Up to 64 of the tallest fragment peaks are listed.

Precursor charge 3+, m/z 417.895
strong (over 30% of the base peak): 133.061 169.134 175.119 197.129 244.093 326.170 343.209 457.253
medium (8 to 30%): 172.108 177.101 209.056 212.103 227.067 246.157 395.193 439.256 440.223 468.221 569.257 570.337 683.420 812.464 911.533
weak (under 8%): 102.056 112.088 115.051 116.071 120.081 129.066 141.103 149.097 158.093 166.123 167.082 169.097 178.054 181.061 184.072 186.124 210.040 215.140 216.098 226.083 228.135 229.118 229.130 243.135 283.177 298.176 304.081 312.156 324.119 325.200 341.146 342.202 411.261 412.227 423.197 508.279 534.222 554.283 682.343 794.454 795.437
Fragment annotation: y1 +R at 175.119 | y2 +A at 246.157 | y3 +P at 343.209 | y3^2 at 172.108 | y4 +N at 457.253 | y4^2 at 229.130 | y5 +L at 570.337 | y6 +L at 683.420 | y7 +E at 812.464 | y8 +V at 911.533 | b2 +DQ at 244.093 | b3 +P at 341.146 | b5 +VE at 569.257 | b6 +L at 682.343 | y1-NH3 at 158.093 | y3-H2O at 325.200 | y4-NH3 at 440.223 | y7-H2O at 794.454 | b2-H2O at 226.083 | b2-NH3 at 227.067 | b3-NH3 at 324.119 | a2 at 216.098 | PA-CO internal at 141.103 | PA internal at 169.097 | PV-CO internal at 169.134 | PV internal at 197.129 | NP internal at 212.103 | EL-CO internal at 215.140 | LN internal at 228.135 | VE internal at 229.118 | EL internal at 243.135 | PVE internal at 326.170 | VEL internal at 342.202 | PVEL internal at 439.256 | immonium E at 102.056 | immonium R-NH3 at 112.088
Top candidate: DQPVELLNPAR
Posterior probability: 99%
Alternative assignments: none close
Mods: none; From protein: Histone deacetylase 4 (HDAC4, P56524); Position in protein: 14-24; Taxon: Homo sapiens; Observed mass: 1250.663 Da; Residues whose order the peaks leave open: D1-Q2

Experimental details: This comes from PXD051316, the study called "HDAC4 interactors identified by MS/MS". This one is from Homo sapiens. Digestion of the proteins employed trypsin. Fragmentation | HCD.